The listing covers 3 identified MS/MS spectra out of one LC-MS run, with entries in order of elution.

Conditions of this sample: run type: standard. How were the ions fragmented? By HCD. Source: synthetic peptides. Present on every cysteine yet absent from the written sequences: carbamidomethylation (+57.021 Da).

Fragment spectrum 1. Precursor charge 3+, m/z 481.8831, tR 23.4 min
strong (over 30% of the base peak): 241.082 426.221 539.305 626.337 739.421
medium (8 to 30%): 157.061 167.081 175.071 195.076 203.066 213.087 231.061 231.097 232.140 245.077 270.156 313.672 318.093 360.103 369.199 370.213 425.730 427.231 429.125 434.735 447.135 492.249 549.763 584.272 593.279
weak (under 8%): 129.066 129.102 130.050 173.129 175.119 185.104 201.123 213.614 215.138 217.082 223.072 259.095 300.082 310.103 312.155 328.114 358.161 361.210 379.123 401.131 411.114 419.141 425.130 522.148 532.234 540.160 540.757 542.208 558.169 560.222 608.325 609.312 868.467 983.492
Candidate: EESDDELSLGHGR (0.99)
PTMs: none; Monoisotopic mass: 1442.6274 Da; Precursor neutral mass: 1442.627 Da; Stretches of unproven order: none
Interpreted peaks: {"y6": 626.34, "y4": 426.22, "y5": 539.31, "b2-H2O": 241.08, "y7": 739.42, "y9 2+": 492.25, "internal DE": 245.08, "y6 2+": 313.67, "y7 2+": 370.21, "y11 2+": 593.28, "y8-H2O 2+": 425.73, "a2": 231.10, "internal SDD": 318.09, "y10 2+": 549.76, "y3": 369.20, "internal SD": 203.07, "y2": 232.14, "internal ESDD": 447.14, "internal DDE": 360.10, "y8 2+": 434.74, "y5 2+": 270.16, "y11-H2O 2+": 584.27, "internal SD-CO": 175.07, "internal DD": 231.06, "internal LS-CO": 173.13, "internal ES": 217.08, "y4 2+": 213.61, "b3-H2O": 328.11, "y8": 868.47, "b2": 259.10, "internal LS": 201.12, "y1": 175.12, "internal DEL": 358.16, "y9": 983.49, "y10-H2O 2+": 540.76, "b5-H2O": 558.17, "internal SDD-H2O": 300.08, "y6-H2O": 608.33, "y6-NH3": 609.31, "y3 2+": 185.10, "y7-H2O 2+": 361.21}

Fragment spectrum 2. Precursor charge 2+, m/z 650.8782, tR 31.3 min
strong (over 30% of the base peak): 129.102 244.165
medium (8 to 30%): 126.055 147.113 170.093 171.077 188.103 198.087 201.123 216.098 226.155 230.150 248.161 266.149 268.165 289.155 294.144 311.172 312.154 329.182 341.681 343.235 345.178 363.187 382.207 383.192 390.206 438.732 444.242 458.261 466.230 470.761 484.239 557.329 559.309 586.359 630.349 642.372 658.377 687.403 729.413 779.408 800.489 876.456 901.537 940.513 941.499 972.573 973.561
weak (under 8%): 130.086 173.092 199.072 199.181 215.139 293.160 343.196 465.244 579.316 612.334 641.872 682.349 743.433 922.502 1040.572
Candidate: QSLATLTKDVPK (0.99)
PTMs: none; Monoisotopic mass: 1299.7398 Da; Precursor neutral mass: 1299.742 Da; Stretches of unproven order: Q1-S2
Interpreted peaks: {"y2": 244.17, "y1-H2O": 129.10, "y1": 147.11, "b2": 216.10, "b2-H2O": 198.09, "y2-H2O": 226.16, "b3-H2O": 311.17, "b3-NH3": 312.15, "y6": 687.40, "b9-NH3": 941.50, "b3": 329.18, "y8": 901.54, "a2": 188.10, "y3": 343.24, "y4": 458.26, "y9": 972.57, "internal TK": 230.15, "internal TKDV": 444.24, "b9-H2O": 940.51, "y7": 800.49, "internal TKD": 345.18, "b5-NH3": 484.24, "y5": 586.36, "b4-NH3": 383.19, "internal SL": 201.12, "prec-H2O 2+ iso1": 642.37, "b4-H2O": 382.21, "b9-H2O 2+": 470.76, "prec-H2O 2+": 641.87, "y1-NH3": 130.09, "b2-NH3": 199.07, "internal KDV": 343.20, "b10-NH3": 1040.57, "internal AT": 173.09, "internal TL": 215.14}

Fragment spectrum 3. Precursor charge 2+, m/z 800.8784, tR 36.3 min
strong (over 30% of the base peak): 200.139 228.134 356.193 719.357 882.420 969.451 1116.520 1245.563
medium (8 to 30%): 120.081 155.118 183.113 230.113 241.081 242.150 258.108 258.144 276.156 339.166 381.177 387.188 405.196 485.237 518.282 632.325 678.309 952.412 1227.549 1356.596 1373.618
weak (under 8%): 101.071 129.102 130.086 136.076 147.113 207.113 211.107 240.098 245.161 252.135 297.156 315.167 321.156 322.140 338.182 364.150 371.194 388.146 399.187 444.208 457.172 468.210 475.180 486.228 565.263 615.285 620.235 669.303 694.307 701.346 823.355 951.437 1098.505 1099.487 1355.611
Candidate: NLQEFSYSNLEEK (0.99)
PTMs: none; Monoisotopic mass: 1599.7417 Da; Precursor neutral mass: 1599.742 Da; Stretches of unproven order: N1-L2
Interpreted peaks: {"a2": 200.14, "y8": 969.45, "y9": 1116.52, "y6": 719.36, "y10": 1245.56, "b3": 356.19, "b2": 228.13, "y7": 882.42, "internal QE": 258.11, "y11-H2O 2+": 678.31, "y11-NH3": 1356.60, "y3-H2O": 387.19, "b4": 485.24, "y5": 632.33, "y4": 518.28, "y11": 1373.62, "y3": 405.20, "y2": 276.16, "b3-NH3": 339.17, "imm F": 120.08, "internal LQ": 242.15, "y2-H2O": 258.14, "y10-H2O": 1227.55, "internal QE-CO": 230.11, "b8-NH3": 952.41, "y1": 147.11, "internal QE-H2O": 240.10, "b4-NH3": 468.21, "b3-H2O": 338.18, "y1-H2O": 129.10, "imm Y": 136.08, "y9-H2O": 1098.51, "y11-H2O": 1355.61, "internal SNL": 315.17, "imm Q": 101.07, "b2-NH3": 211.11, "internal LQE": 371.19, "y6-H2O": 701.35, "internal SNL-H2O": 297.16, "y9-NH3": 1099.49, "internal SNLE": 444.21, "internal EFS": 364.15, "y1-NH3": 130.09}